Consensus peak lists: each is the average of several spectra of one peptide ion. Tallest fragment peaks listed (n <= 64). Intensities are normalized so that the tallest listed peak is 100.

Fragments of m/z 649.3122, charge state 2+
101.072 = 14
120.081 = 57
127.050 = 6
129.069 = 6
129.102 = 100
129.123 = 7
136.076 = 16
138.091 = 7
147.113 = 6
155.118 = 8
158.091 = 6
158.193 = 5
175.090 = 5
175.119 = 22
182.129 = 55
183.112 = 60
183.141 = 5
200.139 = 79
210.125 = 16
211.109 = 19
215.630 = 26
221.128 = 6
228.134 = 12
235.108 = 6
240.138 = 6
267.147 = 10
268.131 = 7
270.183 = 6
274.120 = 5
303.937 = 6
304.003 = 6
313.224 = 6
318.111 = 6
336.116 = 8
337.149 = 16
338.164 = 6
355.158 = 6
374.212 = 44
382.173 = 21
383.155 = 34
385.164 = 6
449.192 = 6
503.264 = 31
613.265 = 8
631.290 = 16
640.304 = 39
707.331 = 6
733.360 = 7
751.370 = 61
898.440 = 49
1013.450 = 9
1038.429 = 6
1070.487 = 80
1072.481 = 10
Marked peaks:
ion	m/z
y1+ +R	175.119
y4+ +GAA	374.212
y5+ +E	503.264
y7+ +TF	751.370
y8+ +F	898.440
y9+ +D	1013.450
y10+ +G	1070.487
b2+ +QV	228.134
y1-NH3+	158.091
y7-H2O+	733.360
b2-H2O+	210.125
b2-NH3+	211.109
b3-H2O+	267.147
b3-NH3+	268.131
b4-H2O+	382.173
b4-NH3+	383.155
a1+	101.072
a2+	200.139
precursor-H2O++	640.304
int GA	129.069
F immonium	120.081
Putative peptide: QVGDFTFEGAAR
Match confidence: 0.99
Alternatives: none found
Elemental formula: C57H84N16O19
Theoretical neutral mass: 1296.6099 Da
From protein: Vitamin B12 transporter BtuB (btuB, P06129)
Location: 367-378
Organism: Escherichia coli
Stretches of unproven order: Q1-V2, T6-F7, G9-A11

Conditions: Source organism: Escherichia coli. Fragmentation = HCD.